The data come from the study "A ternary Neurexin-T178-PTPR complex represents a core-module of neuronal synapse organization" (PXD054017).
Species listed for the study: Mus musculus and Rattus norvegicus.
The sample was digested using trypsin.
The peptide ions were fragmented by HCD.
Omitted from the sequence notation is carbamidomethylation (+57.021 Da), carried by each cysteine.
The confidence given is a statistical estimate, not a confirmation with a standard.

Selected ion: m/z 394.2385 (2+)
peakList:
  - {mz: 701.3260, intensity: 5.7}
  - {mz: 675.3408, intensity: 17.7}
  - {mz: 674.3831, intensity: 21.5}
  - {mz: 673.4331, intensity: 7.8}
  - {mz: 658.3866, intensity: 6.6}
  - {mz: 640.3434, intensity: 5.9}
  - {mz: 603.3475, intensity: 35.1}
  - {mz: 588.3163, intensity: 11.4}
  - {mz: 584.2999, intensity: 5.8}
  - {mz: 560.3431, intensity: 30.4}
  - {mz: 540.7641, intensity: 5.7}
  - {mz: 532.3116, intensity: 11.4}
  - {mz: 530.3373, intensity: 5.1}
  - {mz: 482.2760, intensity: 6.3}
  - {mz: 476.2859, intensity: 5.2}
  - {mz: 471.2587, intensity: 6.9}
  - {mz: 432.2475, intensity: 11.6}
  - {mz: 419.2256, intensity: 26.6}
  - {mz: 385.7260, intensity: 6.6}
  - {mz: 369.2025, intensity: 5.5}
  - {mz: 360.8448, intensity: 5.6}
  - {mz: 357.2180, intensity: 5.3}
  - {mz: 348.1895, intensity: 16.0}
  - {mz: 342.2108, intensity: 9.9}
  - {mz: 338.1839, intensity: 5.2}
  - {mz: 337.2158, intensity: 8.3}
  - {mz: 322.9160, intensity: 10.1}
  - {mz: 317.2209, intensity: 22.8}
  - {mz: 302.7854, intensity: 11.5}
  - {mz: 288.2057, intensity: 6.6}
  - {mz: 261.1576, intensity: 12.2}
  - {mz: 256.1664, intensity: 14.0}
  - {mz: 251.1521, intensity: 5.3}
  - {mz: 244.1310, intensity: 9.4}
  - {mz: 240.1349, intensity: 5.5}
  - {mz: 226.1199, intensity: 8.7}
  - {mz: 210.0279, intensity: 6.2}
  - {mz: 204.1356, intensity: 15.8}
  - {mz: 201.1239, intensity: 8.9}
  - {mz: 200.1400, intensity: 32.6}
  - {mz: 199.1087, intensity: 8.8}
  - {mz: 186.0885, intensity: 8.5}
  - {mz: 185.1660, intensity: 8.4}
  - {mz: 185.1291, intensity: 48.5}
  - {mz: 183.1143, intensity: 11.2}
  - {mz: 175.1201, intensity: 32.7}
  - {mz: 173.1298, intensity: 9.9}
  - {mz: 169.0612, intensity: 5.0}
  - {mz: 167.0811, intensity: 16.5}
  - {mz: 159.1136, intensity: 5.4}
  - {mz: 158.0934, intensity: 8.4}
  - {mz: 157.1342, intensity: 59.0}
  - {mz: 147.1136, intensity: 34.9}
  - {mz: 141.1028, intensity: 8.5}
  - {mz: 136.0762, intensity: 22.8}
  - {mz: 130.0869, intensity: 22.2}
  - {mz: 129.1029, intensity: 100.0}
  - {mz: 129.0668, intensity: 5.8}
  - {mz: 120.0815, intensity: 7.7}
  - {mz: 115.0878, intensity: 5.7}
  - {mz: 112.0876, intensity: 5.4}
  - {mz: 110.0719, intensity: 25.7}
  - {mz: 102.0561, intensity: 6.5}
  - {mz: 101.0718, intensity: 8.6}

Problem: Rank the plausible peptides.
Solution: LAAIASNK
ID confidence: 99%

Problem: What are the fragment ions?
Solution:
y1-18	129.1029
y1-17	130.0869
y1	147.1136
a2	157.1342
b2	185.1291
y2-17	244.1310
b3	256.1664
y2	261.1576
y3	348.1895
prec-17(2+)	385.7260
y4	419.2256
y5	532.3116
y6	603.3475
y7	674.3831

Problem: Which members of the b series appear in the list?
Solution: b2 and b3.

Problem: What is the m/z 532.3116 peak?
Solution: At m/z 532.3116: y5, corresponding to the last 5 residues (IASNK), charge 1+.

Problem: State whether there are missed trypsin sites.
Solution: The peptide contains none.